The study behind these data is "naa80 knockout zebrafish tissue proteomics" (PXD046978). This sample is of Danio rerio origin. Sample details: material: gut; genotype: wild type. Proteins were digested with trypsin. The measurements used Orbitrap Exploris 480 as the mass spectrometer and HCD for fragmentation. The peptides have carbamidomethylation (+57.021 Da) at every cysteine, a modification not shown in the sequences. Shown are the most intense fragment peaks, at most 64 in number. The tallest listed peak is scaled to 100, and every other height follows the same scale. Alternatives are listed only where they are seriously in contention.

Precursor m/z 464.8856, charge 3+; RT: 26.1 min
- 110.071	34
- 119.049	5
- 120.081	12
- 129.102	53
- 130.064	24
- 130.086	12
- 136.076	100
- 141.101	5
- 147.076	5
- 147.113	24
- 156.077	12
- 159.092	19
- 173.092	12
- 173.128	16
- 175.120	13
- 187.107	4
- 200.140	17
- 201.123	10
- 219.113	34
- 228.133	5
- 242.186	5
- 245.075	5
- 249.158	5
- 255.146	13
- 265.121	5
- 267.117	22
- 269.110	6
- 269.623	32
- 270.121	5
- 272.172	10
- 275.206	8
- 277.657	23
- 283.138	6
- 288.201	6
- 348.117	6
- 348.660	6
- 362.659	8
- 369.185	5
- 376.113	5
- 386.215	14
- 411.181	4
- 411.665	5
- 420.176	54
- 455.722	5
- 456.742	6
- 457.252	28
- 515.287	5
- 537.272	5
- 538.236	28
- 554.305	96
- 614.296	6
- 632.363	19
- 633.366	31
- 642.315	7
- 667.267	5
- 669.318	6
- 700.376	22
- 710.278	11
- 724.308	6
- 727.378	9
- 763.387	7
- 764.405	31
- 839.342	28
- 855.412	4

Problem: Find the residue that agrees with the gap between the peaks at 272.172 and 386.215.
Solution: Gap of 114.043 observed, consistent with residue mass 114.043 for asparagine (N).

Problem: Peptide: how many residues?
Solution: Peptide length = 11 residues.

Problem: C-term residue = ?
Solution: R = arginine.

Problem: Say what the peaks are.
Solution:
y1+ +R 175.12
y2+ +P 272.17
y3+ +N 386.22
y4+ +A 457.25
y5+ +P 554.31
y5++ 277.66
y7+ +WD 855.41
b4+ 538.24
b4++ 269.62
b5++ +W 362.66
b6+ +D 839.34
b6++ 420.18
y2-NH3+ 255.15
y3-NH3+ 369.19
y5-NH3+ 537.27
b6-NH3++ 411.67
internal ED 245.08
internal PAN 283.14
immonium H 110.07
immonium W 159.09

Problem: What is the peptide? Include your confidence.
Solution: HREDWDPANPR, 99%